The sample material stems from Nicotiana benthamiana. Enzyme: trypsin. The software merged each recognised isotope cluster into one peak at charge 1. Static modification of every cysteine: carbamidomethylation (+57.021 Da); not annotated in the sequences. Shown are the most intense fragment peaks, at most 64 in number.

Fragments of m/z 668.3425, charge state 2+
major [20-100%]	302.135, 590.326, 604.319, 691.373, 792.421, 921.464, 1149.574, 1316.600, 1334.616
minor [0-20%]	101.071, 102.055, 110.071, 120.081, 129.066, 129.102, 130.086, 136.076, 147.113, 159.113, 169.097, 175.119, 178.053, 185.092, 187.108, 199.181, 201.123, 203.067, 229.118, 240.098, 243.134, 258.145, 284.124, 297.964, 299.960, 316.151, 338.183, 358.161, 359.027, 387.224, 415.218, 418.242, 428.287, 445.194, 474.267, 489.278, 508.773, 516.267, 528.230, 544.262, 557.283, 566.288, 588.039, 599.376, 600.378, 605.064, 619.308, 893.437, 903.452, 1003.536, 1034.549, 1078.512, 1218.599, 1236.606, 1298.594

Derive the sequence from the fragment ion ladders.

Precursor m/z = 668.3425, charge = 2+, neutral mass = 1334.670 Da.

y series (read from the C-terminus; start 19.018, water plus a proton):
y1 175.119: +156.101 = R
y? 418.242: +243.123 = perhaps D + K, or R + S (order unknown)
y? 489.278: +71.036 = A
y? 590.326: +101.048 = T
y? 691.373: +101.047 = T
y? 792.421: +101.048 = T
y? 921.464: +129.043 = E
y? 1034.549: +113.085 = L/I
y? 1149.574: +115.025 = D
y? 1236.606: +87.032 = S
Taking the last y ion from MH+ leaves 99.07 = V

For the b series, read from the N-terminus and start from a proton (1.007):
b2 187.108: +186.101 = perhaps S + V (order unknown)
b3 302.135: +115.027 = D
b4 415.218: +113.083 = L/I
b5 544.262: +129.044 = E

These singly charged ions give only part of the sequence: VSDLETTTA[243.123]R. L = Leu or Ile.

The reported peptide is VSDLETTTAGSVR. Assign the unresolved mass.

GSV accounts for the 243.123 gap (calc. 243.122).
Its calculated mass is 1334.668 Da, and the precursor gives 1334.670.

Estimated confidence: 99%
Peak assignments: int. AG-28 = 101.071, imm E = 102.055, int. AG = 129.066, a(2) = 159.113, b(2)-18 = 169.097, y(1) = 175.119, b(2) = 187.108, int. DL-28 = 201.123, int. SD = 203.067, int. DL = 229.118, int. LE = 243.134, b(3)-18 = 284.124, b(3) = 302.135, int. SDL = 316.151, int. DLE = 358.161, a(4) = 387.224, b(4) = 415.218, y(4) = 418.242, int. SDLE = 445.194, y(5) = 489.278, y(10)-18^2 = 508.773, a(5) = 516.267, b(5) = 544.262, y(11)-18^2 = 566.288, y(6) = 590.326, y(7) = 691.373, y(8) = 792.421, y(9)-18 = 903.452, y(9) = 921.464, y(10) = 1034.549, y(11) = 1149.574, y(12)-18 = 1218.599, y(12) = 1236.606